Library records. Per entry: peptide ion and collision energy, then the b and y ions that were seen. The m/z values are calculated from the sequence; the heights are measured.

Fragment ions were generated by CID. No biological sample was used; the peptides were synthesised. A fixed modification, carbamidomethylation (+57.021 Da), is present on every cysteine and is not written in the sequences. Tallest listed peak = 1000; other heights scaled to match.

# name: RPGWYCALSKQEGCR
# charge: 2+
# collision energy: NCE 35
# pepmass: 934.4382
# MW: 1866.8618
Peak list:
m=311.183 i=45 b3
m=392.171 i=500 y3
m=446.200 i=33 b7++
m=489.245 i=57 y8++
m=497.262 i=79 b4
m=502.742 i=20 b8++
m=521.214 i=57 y4
m=546.258 i=24 b9++
m=604.779 i=35 y10++
m=649.272 i=43 y5
m=660.325 i=126 b5
m=674.335 i=148 b11++
m=686.311 i=31 y11++
m=767.367 i=61 b13++
m=777.367 i=171 y6
m=779.350 i=131 y12++
m=807.861 i=130 y13++
m=820.356 i=1000 b6
m=847.382 i=666 b14++
m=856.388 i=888 y14++
m=864.399 i=229 y7
m=891.393 i=464 b7
m=977.483 i=143 y8
m=1004.477 i=207 b8
m=1048.520 i=196 y9
m=1091.509 i=338 b9
m=1208.551 i=179 y10
m=1219.604 i=157 b10
m=1347.663 i=203 b11
m=1371.614 i=73 y11
m=1476.705 i=719 b12
m=1533.727 i=61 b13
m=1557.694 i=20 y12
m=1614.715 i=286 y13
m=1693.757 i=78 b14
m=1711.768 i=451 y14

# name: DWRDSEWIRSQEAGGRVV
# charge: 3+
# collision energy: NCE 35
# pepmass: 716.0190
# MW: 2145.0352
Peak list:
m=217.155 i=11 y2
m=244.153 i=6 y5++
m=287.124 i=8 b4++
m=302.114 i=72 b2
m=344.193 i=19 y7++
m=373.256 i=7 y3
m=395.162 i=20 b6++
m=408.222 i=10 y8++
m=430.277 i=30 y4
m=458.215 i=111 b3
m=487.299 i=88 y5
m=488.201 i=54 b7++
m=529.789 i=63 y10++
m=558.336 i=263 y6
m=573.242 i=132 b4
m=586.331 i=87 y11++
m=622.794 i=68 b9++
m=660.274 i=82 b5
m=666.310 i=164 b10++
m=679.370 i=1000 y12++
m=687.378 i=141 y7
m=730.339 i=22 b11++
m=787.408 i=619 y14++
m=789.316 i=218 b6
m=794.861 i=209 b12++
m=815.437 i=67 y8
m=830.379 i=93 b13++
m=844.921 i=434 y15++
m=858.890 i=68 b14++
m=887.401 i=140 b15++
m=902.469 i=149 y9
m=965.451 i=11 b16++
m=975.396 i=121 b7
m=1014.985 i=36 b17++
m=1058.570 i=9 y10
m=1088.480 i=37 b8
m=1244.581 i=5 b9
m=1331.613 i=1 b10

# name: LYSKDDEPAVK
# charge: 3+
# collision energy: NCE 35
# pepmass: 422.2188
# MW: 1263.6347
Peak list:
m=147.113 i=8 y1
m=159.113 i=1 y3++
m=207.639 i=25 y4++
m=246.181 i=6 y2
m=272.160 i=4 y5++
m=277.155 i=85 b2
m=304.158 i=10 b5++
m=317.218 i=10 y3
m=329.674 i=10 y6++
m=361.671 i=18 b6++
m=364.187 i=14 b3
m=387.187 i=6 y7++
m=414.271 i=154 y4
m=426.193 i=1 b7++
m=451.235 i=17 y8++
m=474.719 i=5 b8++
m=492.282 i=2 b4
m=494.751 i=1000 y9++
m=510.238 i=8 b9++
m=543.314 i=24 y5
m=576.283 i=259 y10++
m=607.309 i=2 b5
m=658.341 i=9 y6
m=722.336 i=3 b6
m=773.368 i=22 y7
m=851.378 i=8 b7
m=901.463 i=1 y8
m=1019.468 i=4 b9

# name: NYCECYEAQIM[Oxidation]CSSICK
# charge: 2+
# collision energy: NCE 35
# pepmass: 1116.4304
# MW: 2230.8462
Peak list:
m=420.228 i=55 y3
m=438.144 i=56 b3
m=507.260 i=129 y4
m=567.187 i=66 b4
m=594.292 i=152 y5
m=607.272 i=1 y10++
m=727.217 i=58 b5
m=754.322 i=408 y6
m=833.341 i=24 y13++
m=890.281 i=100 b6
m=897.862 i=8 y14++
m=901.358 i=1000 y7
m=977.877 i=399 y15++
m=1014.442 i=707 y8
m=1019.323 i=280 b7
m=1059.409 i=144 y16++
m=1090.360 i=210 b8
m=1142.500 i=616 y9
m=1213.537 i=886 y10
m=1218.419 i=252 b9
m=1331.503 i=460 b10
m=1342.580 i=497 y11
m=1478.538 i=168 b11
m=1505.643 i=320 y12
m=1638.569 i=86 b12
m=1665.674 i=215 y13
m=1725.601 i=74 b13
m=1794.717 i=128 y14
m=1812.633 i=46 b14
m=1925.717 i=80 b15
m=1954.747 i=12 y15